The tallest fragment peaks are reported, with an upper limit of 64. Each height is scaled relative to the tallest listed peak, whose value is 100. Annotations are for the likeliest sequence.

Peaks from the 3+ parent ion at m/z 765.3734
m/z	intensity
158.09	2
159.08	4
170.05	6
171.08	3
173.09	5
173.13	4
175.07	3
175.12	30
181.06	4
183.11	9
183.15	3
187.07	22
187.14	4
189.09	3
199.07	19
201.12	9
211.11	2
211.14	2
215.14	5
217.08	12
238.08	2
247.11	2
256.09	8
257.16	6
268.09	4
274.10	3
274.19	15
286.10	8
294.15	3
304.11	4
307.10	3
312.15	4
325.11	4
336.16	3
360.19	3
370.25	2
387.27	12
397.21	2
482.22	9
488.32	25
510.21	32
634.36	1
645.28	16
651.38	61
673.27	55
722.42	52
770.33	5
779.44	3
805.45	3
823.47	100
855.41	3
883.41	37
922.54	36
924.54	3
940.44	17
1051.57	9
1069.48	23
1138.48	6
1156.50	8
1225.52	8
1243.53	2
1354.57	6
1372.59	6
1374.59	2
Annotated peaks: 175.12 is y1 +R | 274.19 is y2 +V | 387.27 is y3 +L | 488.32 is y4 +T | 651.38 is y5 +Y | 722.42 is y6 +A | 823.47 is y7 +T | 922.54 is y8 +V | 510.21 is b4 | 673.27 is b5 +Y | 770.33 is b6 +P | 883.41 is b7 +L | 940.44 is b8 +G | 1069.48 is b9 +E | 1156.50 is b10 +S | 1243.53 is b11 +S | 1372.59 is b12 +E | 158.09 is y1-17 | 257.16 is y2-17 | 370.25 is y3-17 | 634.36 is y5-17 | 805.45 is y7-18 | 1225.52 is b11-18 | 1354.57 is b12-18 | 482.22 is a4 | 645.28 is a5 | 159.08 is internal GE-28 | 173.09 is internal TA | 173.13 is internal VT-28 | 175.07 is internal SS | 183.11 is internal VT-18 | 183.15 is internal PL-28 | 187.07 is internal GE | 187.14 is internal TL-28 | 189.09 is internal ES-28 | 199.07 is internal ES-18 | 201.12 is internal VT | 211.14 is internal PL | 215.14 is internal TL | 217.08 is internal ES | 256.09 is internal GES-18 | 274.10 is internal GES | 286.10 is internal ESS-18 | 304.11 is internal ESS | 336.16 is internal TAY | 397.21 is internal PLGE
Call: [Gln->pyro-Glu]-QNFHYPLGESSEVTAYTLVR
ID confidence: confident, 99%
Elemental formula: C104H152N26O33 | Calculated mass: 2293.1015 Da | Precursor mass error: -1.4 ppm | Explained intensity: 91% | Cleavages seen: 16 of 19 | From protein: Peptidase S8/S53 domain-containing protein (SMACR_00009, A0A8S8ZDY1)

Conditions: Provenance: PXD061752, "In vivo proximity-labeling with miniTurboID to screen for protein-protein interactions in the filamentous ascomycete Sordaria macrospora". Origin (species): Sordaria macrospora. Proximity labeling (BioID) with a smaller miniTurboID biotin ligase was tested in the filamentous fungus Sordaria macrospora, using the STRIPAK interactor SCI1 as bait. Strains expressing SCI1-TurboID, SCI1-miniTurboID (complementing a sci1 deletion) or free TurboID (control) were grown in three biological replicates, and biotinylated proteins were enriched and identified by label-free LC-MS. Mycelium grown 3 days in BMM, biotin pulse; lysis, Strep-Tactin affinity capture of biotinylated proteins, SDS-PAGE, in-gel trypsin digestion, C18 StageTips; nanoLC C18 on Q Exactive HF, data-dependent top10 HCD; MaxQuant LFQ. The sample: material: mycelium, biotin affinity-enriched proteins; medium: Biomalt maize medium. Protein digestion was performed with trypsin. These spectra were measured on Q Exactive HF. Peaks come from MaxQuant's processed lists, in which most multiply charged fragments are given as 1+.